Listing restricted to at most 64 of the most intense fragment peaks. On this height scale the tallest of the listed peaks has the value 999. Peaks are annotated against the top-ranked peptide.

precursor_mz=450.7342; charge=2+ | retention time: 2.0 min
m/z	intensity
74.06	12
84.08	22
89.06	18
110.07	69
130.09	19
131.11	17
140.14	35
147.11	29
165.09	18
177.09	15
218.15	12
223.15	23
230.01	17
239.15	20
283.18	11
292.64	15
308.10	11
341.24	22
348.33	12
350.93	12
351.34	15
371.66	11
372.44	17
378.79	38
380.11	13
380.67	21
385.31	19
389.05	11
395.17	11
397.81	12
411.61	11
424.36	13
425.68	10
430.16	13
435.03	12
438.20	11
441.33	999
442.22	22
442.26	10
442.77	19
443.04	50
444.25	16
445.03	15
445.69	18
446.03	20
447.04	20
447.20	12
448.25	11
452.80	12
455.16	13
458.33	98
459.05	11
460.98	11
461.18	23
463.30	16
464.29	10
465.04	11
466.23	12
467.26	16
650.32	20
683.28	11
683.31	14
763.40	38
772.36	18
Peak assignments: y1 +K 147.11; y2 +A 218.15; y6 650.32; y7 +L 763.40; b6 683.31; a2 223.15; parent-NH3 2+ 442.22; Imm-T 74.06; Imm-K-NH3 84.08; Imm-H 110.07
Ranked matches:
1. HLEMTAAK (probable)
Modifications: none | Molecular formula: C38H65N11O12S | Mass error: +0.4 ppm | Bond coverage: 4 of 7 | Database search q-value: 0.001 | Species: Equus caballus | Measured neutral mass: 899.454 Da | Residues the ladder does not order: E3-A6

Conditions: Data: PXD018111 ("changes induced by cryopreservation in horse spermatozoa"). organism=Equus caballus. Experimental condition: material: spermatozoa; method: UHPLC-Q-TOF MS/MS, positive mode. Digestion enzyme: trypsin. The experiment used CID for fragmentation.